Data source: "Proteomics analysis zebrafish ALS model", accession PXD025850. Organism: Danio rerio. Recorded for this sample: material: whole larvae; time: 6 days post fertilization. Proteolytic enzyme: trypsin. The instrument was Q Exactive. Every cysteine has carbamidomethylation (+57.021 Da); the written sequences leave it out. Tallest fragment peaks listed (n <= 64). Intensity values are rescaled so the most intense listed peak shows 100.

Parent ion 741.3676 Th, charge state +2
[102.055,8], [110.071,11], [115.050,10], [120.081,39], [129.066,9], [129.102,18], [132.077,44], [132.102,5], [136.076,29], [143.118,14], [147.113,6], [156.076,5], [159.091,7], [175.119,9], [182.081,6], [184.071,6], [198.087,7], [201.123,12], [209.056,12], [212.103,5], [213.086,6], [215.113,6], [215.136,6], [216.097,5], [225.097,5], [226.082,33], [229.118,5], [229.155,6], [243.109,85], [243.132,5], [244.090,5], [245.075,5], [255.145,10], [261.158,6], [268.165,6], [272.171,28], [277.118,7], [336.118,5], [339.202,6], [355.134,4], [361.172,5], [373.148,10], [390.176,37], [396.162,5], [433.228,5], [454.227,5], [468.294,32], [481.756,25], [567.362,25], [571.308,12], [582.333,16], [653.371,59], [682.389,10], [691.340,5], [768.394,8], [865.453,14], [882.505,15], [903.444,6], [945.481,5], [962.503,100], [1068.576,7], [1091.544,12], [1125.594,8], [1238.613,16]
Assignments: 175.119 y1 +R | 272.171 y2 +P | 468.294 y4 +PV | 567.362 y5 +V | 682.389 y6 +D | 882.505 y8 +SL | 1068.576 y10 +GE | 1125.594 y11 +G | 129.066 b2 +AG | 243.109 b4 +GG | 255.145 y2-NH3 | 225.097 b4-H2O | 396.162 b7-H2O | 215.113 a4 | 102.055 imm. E
Interpretation: AGGGGGGGESLDVPVPR
Confidence: near certain, 99%
Modifications: none
Elemental formula: C61H100N20O23
Calculated mass: 1480.7270 Da
Precursor error: -4.3 ppm
Protein: Far upstream element-binding protein 1 isoform X1 (fubp1, A0AB32TXQ2)
Taxon: Danio rerio
Residues the ladder does not order: A1-G2, G8-E9, S10-L11, P14-V15
Another precursor seems to contribute: NQFEPPDAPNVPR, charge 2, m/z 740.86; its peaks: 390.176 b3 | 582.333 y5 | 653.371 y6 | 865.453 y8 | 962.503 y9 | 1091.544 y10 | 1238.613 y11